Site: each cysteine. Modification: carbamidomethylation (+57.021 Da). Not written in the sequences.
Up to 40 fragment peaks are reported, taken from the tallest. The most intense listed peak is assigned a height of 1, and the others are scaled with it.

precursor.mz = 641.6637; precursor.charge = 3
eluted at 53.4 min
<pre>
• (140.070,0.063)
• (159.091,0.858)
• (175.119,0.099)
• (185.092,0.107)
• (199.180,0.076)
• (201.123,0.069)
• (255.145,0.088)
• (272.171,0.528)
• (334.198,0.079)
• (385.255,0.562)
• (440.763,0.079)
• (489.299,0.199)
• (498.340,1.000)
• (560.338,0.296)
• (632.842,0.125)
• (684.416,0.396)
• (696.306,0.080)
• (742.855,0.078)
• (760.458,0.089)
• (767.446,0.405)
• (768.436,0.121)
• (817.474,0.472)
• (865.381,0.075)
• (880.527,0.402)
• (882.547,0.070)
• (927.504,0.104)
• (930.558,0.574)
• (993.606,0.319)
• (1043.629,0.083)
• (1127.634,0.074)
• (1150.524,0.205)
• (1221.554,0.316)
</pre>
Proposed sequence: ETELWHSLGDAWLIPR, secure, 99%
Mass error: +0.3 ppm
Bond coverage: 7 of 15
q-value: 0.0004
From protein: SH3 domain-containing protein (NEZAVI_LOCUS3794, A0A9P0H3Q4)
Protein positions: 363-378
Taxon: Nezara viridula
Observed mass: 1921.969 Da
Fragment assignments: y(4)+ at 498.340, imm. W at 159.091, y(3)+ at 385.255, y(2)+ at 272.171, y(5)+ at 684.416, b(11)-H2O+ at 1221.554, b(10)-H2O+ at 1150.524, y(11)++ at 632.842, y(8)+ at 927.504, y(1)+ at 175.119, y(2)-NH3+ at 255.145, y(5)-NH3++ at 334.198, b(7)-H2O+ at 865.381, int SL at 201.123

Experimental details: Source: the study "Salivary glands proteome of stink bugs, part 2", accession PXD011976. The material is from Nezara viridula. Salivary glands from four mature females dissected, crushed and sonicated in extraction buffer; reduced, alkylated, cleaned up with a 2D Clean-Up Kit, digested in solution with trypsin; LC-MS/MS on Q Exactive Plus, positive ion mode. The sample: material: salivary glands; sex and stage: mature female; extract: soluble protein extract, trypsin digest. The digesting enzyme was trypsin. Run on Q Exactive Plus.